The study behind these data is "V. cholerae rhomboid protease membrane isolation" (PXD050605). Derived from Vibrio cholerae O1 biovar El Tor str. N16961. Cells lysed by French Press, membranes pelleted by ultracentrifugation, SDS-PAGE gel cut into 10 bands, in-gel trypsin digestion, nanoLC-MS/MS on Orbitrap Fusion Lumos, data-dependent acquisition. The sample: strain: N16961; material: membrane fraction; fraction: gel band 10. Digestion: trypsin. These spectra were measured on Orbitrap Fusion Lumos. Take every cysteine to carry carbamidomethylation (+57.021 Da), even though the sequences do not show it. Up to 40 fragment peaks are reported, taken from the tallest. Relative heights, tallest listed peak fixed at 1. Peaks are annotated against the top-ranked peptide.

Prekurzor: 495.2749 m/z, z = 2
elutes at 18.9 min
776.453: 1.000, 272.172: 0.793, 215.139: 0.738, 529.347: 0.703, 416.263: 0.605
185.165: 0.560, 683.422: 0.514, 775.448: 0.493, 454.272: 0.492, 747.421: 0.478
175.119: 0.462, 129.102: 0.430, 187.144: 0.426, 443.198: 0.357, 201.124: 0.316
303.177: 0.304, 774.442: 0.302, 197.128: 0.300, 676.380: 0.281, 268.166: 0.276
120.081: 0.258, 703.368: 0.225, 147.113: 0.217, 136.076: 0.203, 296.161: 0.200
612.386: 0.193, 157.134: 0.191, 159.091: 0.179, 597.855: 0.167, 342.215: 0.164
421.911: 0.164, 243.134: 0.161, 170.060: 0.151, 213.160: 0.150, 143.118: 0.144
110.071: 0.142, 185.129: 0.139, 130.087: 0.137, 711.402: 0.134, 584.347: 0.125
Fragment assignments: 215.139 (a_2), 529.347 (y_4), 416.263 (y_3), 683.422 (y_6-CH4SO), 747.421 (y_6), 175.119 (y_1), 443.198 (b_4-H2O), 303.177 (y_2), 676.380 (y_5), 296.161 (b_3-H2O), 612.386 (y_5-CH4SO), 243.134 (b_2)
Potential peptides:
* ELAM(ox)ILQR (prob. 99%)
Modifications: oxidation on M4; Precursor mass error: -2.3 ppm; Bond coverage: 6 of 7; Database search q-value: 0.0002; Source protein: Ribosome-binding factor A (rbfA, Q9KU79); Protein positions: 18-25; Taxon: Vibrio cholerae